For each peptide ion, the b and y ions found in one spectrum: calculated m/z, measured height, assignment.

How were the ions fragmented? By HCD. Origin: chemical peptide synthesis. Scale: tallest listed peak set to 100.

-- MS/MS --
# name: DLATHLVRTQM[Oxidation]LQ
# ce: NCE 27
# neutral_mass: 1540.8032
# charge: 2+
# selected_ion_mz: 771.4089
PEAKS
- 147.076  17 = y1
- 229.118  33 = b2
- 300.155  25 = b3
- 401.203  8 = b4
- 538.262  33 = b5
- 568.315  25 = b10^2+
- 571.311  42 = y9^2+
- 621.835  33 = y10^2+
- 641.832  92 = b11^2+
- 651.346  42 = b6
- 657.353  25 = y11^2+
- 698.374  100 = b12^2+
- 713.895  25 = y12^2+
- 750.414  33 = b7
- 792.403  33 = y6
- 891.472  50 = y7
- 906.516  17 = b8
- 1004.556  50 = y8
- 1135.622  17 = b10
- 1141.615  33 = y9
- 1242.662  8 = y10

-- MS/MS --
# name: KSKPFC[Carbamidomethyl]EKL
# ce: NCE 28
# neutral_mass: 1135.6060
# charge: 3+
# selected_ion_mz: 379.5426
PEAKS
- 132.102  28 = y1
- 216.134  41 = b2
- 260.197  11 = y2
- 344.229  5 = b3
- 389.239  5 = y3
- 397.199  31 = y6^2+
- 439.215  7 = b7^2+
- 461.247  7 = y7^2+
- 503.263  5 = b8^2+
- 504.763  38 = y8^2+
- 549.270  21 = y4
- 696.339  11 = y5
- 748.381  3 = b6
- 793.391  100 = y6
- 877.424  15 = b7

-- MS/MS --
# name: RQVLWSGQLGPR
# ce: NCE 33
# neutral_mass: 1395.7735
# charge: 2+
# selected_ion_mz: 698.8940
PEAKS
- 175.119  33 = y1
- 714.389  33 = y7
- 900.469  33 = y8
- 955.511  33 = b8
- 1013.553  33 = y9
- 1068.595  33 = b9
- 1112.621  67 = y10
- 1125.616  33 = b10
- 1240.680  100 = y11

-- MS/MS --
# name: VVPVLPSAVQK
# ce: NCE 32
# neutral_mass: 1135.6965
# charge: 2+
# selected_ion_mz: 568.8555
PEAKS
- 147.113  5 = y1
- 199.144  9 = b2
- 275.171  5 = y2
- 296.197  2 = b3
- 315.184  3 = y6^2+
- 371.727  4 = y7^2+
- 374.240  3 = y3
- 445.277  2 = y4
- 469.787  33 = y9^2+
- 532.309  3 = y5
- 629.362  100 = y6
- 742.446  62 = y7
- 841.514  15 = y8
- 938.567  29 = y9

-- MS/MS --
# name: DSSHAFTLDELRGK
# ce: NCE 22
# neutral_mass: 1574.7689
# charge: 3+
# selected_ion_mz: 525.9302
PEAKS
- 290.098  50 = b3
- 575.317  50 = y10^2+
- 643.846  100 = y11^2+
- 687.362  100 = y12^2+
- 717.389  100 = y6
- 746.310  100 = b7

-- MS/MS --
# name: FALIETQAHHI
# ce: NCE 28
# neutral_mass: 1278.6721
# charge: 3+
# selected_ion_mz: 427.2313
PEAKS
- 132.102  9 = y1
- 219.113  87 = b2
- 239.132  2 = y4^2+
- 269.161  45 = y2
- 303.161  3 = y5^2+
- 332.197  24 = b3
- 353.685  21 = y6^2+
- 406.220  32 = y3
- 418.206  29 = y7^2+
- 445.281  6 = b4
- 474.749  66 = y8^2+
- 477.257  36 = y4
- 531.291  46 = y9^2+
- 566.809  29 = y10^2+
- 574.324  3 = b5
- 605.315  19 = y5
- 706.363  63 = y6
- 835.406  100 = y7
- 948.490  28 = y8

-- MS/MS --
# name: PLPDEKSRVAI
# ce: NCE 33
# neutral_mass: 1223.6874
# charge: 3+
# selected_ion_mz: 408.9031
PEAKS
- 132.102  26 = y1
- 203.139  9 = y2
- 211.144  41 = b2
- 337.221  8 = y6^2+
- 401.743  9 = y7^2+
- 423.224  5 = b4
- 458.309  8 = y4
- 459.256  20 = y8^2+
- 507.783  100 = y9^2+
- 545.341  90 = y5
- 564.325  12 = y10^2+
- 673.436  37 = y6
- 802.478  49 = y7
- 917.505  67 = y8
- 1014.558  6 = y9

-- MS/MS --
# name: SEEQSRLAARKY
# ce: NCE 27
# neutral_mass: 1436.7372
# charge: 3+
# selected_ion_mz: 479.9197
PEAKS
- 217.082  16 = b2
- 346.124  1 = b3
- 359.162  1 = b6^2+
- 482.788  8 = y8^2+
- 537.314  2 = y4
- 546.817  18 = y9^2+
- 608.352  2 = y5
- 611.339  100 = y10^2+
- 628.839  1 = b11^2+
- 675.860  14 = y11^2+
- 721.436  1 = y6

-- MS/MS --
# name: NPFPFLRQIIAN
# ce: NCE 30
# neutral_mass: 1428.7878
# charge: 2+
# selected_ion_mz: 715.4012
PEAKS
- 133.061  20 = y1
- 204.098  27 = y2
- 212.103  26 = b2
- 317.182  6 = y3
- 359.171  53 = b3
- 500.772  10 = b8^2+
- 536.319  15 = y9^2+
- 557.314  13 = b9^2+
- 714.426  7 = y6
- 827.510  7 = y7
- 974.578  12 = y8
- 1000.536  7 = b8
- 1071.631  100 = y9
- 1113.620  18 = b9
- 1218.699  9 = y10
- 1226.704  8 = b10

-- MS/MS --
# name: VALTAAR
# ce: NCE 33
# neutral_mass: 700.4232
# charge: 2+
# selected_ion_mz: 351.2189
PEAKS
- 171.113  43 = b2
- 175.119  52 = y1
- 246.156  7 = y2
- 317.193  24 = y3
- 418.241  81 = y4
- 531.325  100 = y5
- 602.362  86 = y6

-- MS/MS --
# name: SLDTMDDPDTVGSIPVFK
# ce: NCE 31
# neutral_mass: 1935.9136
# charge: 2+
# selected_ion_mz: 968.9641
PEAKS
- 147.113  7 = y1
- 201.123  17 = b2
- 294.181  33 = y2
- 316.150  13 = b3
- 417.198  20 = b4
- 490.302  100 = y4
- 603.386  7 = y5
- 663.265  2 = b6
- 690.419  2 = y6
- 747.440  33 = y7
- 778.292  2 = b7
- 846.508  4 = y8
- 947.556  7 = y9
- 1159.636  35 = y11
- 1274.663  9 = y12
- 1389.690  9 = y13